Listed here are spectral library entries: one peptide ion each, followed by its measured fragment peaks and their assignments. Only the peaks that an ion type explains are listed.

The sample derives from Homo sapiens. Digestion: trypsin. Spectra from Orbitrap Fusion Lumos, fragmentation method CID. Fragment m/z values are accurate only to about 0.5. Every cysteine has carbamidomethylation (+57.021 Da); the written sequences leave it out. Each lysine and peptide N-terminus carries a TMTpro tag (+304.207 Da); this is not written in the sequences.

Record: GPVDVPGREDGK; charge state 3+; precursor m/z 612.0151
508.40 | 12 <y2>
532.21 | 8 <y7++>
581.43 | 100 <y8++>
663.97 | 16 <b10++>
673.40 | 41 <b4>
674.48 | 6 <b4 isotope>
737.03 | 5 <y11++>
1062.54 | 5 <y7>
1326.78 | 3 <b10>
Assignment confidence: confident

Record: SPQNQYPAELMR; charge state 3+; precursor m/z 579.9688
358.92 | 19 <y6++>
366.34 | 9 <b4++>
392.27 | 6 <b1>
430.37 | 36 <b5++>
440.28 | 7 <y7++>
489.37 | 5 <b2>
511.82 | 100 <b6++>
561.54 | 16 <y9++>
574.04 | 44 <precursor-H2O+++>
617.29 | 12 <b3>
698.26 | 9 <y6-H2O>
716.32 | 78 <y6>
717.29 | 15 <y6 isotope>
859.46 | 6 <b5>
879.48 | 20 <y7>
1022.51 | 9 <b6>
Assignment confidence: confident

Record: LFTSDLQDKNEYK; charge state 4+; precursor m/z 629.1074
451.40 | 100 <y1>
452.42 | 21 <y1 isotope>
491.51 | 35 <b6++>
565.35 | 13 <b2>
613.29 | 60 <b8++>
614.39 | 91 <y2>
645.55 | 22 <y5++>
702.84 | 13 <y6++>
766.84 | 13 <y7++>
829.17 | 48 <b9++>
868.49 | 25 <b5>
981.56 | 13 <b6>
Assignment confidence: confident

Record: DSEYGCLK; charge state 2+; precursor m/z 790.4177
420.45 | 68 <b1>
451.41 | 55 <y1>
507.39 | 11 <b2>
564.34 | 21 <y2>
636.28 | 48 <b3>
724.52 | 11 <y3>
799.28 | 20 <b4>
856.33 | 11 <b5>
944.71 | 57 <y5>
1016.50 | 23 <b6>
1073.68 | 17 <y6>
1129.55 | 49 <b7>
1160.66 | 100 <y7>
1161.76 | 17 <y7 isotope>
Assignment confidence: confident